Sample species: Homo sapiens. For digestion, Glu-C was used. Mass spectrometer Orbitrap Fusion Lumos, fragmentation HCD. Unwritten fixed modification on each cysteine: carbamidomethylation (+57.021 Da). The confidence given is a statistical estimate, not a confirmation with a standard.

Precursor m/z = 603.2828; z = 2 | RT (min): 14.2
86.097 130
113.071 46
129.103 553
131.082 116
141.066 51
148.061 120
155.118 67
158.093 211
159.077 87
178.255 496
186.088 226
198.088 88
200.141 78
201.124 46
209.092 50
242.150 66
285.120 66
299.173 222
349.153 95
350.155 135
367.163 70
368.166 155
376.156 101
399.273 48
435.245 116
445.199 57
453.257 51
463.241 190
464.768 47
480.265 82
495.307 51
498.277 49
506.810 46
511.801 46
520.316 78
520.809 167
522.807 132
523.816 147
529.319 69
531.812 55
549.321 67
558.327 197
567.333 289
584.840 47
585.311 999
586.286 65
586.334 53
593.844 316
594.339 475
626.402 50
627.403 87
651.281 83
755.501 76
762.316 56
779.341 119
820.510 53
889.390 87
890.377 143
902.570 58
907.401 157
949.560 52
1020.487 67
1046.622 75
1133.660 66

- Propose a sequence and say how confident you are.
  #1 NALQQKACGSE (0.99)

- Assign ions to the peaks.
  immonium L/I: 86.097
y1: 148.061
a2: 158.093
b2: 186.088
b3: 299.173
y8-H2O++: 445.199
y6: 651.281
y7-NH3: 762.316
y7: 779.341
y8-H2O: 889.390
y8-NH3: 890.377
y8: 907.401
y9: 1020.487

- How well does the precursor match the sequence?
  m/z (calc) = 603.2826; error = +0.3 ppm.